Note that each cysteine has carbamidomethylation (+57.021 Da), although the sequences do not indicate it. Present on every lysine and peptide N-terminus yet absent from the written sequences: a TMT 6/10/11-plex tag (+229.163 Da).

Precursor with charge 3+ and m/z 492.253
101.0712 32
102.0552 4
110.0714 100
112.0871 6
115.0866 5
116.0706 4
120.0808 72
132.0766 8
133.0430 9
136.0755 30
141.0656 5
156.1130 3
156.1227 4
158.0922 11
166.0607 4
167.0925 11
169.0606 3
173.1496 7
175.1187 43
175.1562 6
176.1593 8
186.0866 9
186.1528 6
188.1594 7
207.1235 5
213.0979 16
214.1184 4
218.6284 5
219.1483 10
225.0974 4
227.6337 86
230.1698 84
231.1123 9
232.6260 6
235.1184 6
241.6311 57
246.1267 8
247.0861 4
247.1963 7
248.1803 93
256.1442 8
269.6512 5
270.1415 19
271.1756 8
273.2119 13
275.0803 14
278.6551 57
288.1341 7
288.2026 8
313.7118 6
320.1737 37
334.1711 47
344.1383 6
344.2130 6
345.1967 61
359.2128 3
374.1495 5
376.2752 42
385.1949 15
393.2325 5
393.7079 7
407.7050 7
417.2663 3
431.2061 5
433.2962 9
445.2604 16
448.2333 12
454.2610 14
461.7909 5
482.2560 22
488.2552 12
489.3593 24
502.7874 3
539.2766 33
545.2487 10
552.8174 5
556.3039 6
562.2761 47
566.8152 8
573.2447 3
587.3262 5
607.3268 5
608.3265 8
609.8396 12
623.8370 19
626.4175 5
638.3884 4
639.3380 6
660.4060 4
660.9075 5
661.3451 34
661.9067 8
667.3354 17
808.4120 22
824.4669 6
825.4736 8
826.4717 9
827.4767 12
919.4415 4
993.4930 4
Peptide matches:
* DHGQFVNCIR: 99%
Mods: only the fixed ones
Molecular formula: C60[13C]4H100N19[15N]O18S
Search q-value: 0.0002
Protein's organism: Oreochromis niloticus
Ions assigned: imm Q 101.0712; imm H 110.0714; imm R-NH3 112.0871; imm F 120.0808; imm C(cam) 133.0430; y1-NH3+ 158.0922; y1+ 175.1187; int GQ 186.0866; int VN 214.1184; whole tag 230.1698; b2-H2O++ 232.6260; b2++ 241.6311; int NC-CO 247.0861; b3++ 270.1415; y2-NH3+ 271.1756; int NC 275.0803; y2+ 288.2026; b4++ 334.1711; b1+ 345.1967; int VNC 374.1495; b5++ 407.7050; y3-NH3+ 431.2061; y3+ 448.2333; a2+ 454.2610; b2+ 482.2560; b3+ 539.2766; y4-NH3+ 545.2487; y4+ 562.2761; a4+ 639.3380; y5+ 661.3451; b4+ 667.3354; y6+ 808.4120; y7-NH3+ 919.4415; y8+ 993.4930

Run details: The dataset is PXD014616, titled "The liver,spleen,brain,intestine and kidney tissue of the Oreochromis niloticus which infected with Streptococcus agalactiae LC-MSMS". Species of origin: Oreochromis niloticus niloticus. Experimental condition: fraction: 10. Digest: trypsin. Mass spectrometer Q Exactive, fragmentation HCD.